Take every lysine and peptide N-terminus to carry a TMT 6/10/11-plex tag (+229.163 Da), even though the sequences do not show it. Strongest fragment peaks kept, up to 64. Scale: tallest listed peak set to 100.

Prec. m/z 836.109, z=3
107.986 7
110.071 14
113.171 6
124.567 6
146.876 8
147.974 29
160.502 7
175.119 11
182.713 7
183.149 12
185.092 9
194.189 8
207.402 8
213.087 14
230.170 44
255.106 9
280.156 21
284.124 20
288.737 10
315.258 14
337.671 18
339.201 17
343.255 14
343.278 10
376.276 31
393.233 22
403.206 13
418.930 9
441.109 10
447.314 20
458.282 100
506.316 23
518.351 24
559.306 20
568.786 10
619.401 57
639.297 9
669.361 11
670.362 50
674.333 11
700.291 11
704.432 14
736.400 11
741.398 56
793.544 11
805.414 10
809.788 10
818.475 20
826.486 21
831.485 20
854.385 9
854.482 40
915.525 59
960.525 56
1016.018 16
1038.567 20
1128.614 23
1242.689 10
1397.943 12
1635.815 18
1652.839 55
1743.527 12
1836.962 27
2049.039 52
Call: IDPDAIPSPIQVIEDDRNNR - low, 50%; or LDPDAIPSPIQVIEDDRNNR - low, 50%
These differ only by I and L, which have the same mass.
Observed mass: 2505.305 Da
Peak identities, assuming the first: 175.119 (y1) | 403.206 (y3) | 559.306 (y4) | 280.156 (y4^2) | 674.333 (y5) | 337.671 (y5^2) | 1652.839 (y14) | 1836.962 (y16) | 2049.039 (y18) | 343.255 (b1) | 458.282 (b2) | 670.362 (b4) | 741.398 (b5) | 854.482 (b6) | 1038.567 (b8) | 1635.815 (y14-17) | 1016.018 (y18-18^2) | 315.258 (a1) | 826.486 (a6) | 185.092 (int PS) | 213.087 (int DP) | 284.124 (int PDA) | 339.201 (int PIQ) | 230.170 (whole tag)

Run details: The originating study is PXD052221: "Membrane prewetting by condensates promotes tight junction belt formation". Source organism: Canis lupus familiaris. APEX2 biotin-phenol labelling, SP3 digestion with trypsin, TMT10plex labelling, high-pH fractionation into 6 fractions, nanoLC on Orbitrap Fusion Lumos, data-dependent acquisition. Recorded for this sample: strain: MDCK-II. Digestion was done with trypsin. Data were collected on Orbitrap Fusion Lumos.